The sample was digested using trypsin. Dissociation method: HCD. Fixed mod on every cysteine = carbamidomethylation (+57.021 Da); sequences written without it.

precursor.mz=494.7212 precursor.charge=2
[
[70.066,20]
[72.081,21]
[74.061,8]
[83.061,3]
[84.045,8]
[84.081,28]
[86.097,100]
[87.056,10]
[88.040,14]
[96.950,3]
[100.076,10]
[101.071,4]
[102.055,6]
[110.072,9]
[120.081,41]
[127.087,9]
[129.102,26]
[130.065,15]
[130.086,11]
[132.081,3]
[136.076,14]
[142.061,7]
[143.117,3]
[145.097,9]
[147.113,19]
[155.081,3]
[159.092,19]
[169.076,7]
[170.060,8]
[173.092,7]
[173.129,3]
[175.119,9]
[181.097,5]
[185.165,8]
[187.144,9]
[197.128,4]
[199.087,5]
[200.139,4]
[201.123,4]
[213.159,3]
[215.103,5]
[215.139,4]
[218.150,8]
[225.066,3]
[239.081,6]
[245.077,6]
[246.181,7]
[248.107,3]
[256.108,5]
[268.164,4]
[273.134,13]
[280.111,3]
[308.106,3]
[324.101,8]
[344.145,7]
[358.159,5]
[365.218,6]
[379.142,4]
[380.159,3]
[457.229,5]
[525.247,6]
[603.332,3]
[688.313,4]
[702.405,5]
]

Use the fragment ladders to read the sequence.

The neutral mass calculated from the precursor m/z 494.7212 and charge 2+ is 987.428 Da.

Here is the y series, read from the C-terminus and starting from water plus a proton (19.018):
y1 147.113: +128.095 = K
y2 218.150: +71.037 = A
y3 365.218: +147.068 = F
y4 525.247: +160.029 = C(+57.02)
y5 688.313: +163.066 = Y
MH+ minus the last y ion: 300.12 = a gap, perhaps H + Y, or N + W

Together the steps give [gap 300.12]YCFAK, with each open stretch written as its mass.

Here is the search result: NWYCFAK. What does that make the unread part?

300.12 Da is NW, whose residues add up to 300.122.
The peptide's calculated mass is 987.427 Da.

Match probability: 98%
Matched peaks:
- 147.113: y1
- 218.150: y2
- 365.218: y3
- 525.247: y4
- 688.313: y5
- 129.102: y1-H2O
- 130.086: y1-NH3
- 200.139: y2-H2O
- 201.123: y2-NH3
- 87.056: a1
- 273.134: a2
- 379.142: internal CFA
- 84.081: imm K-NH3
- 120.081: imm F
- 136.076: imm Y
- 159.092: imm W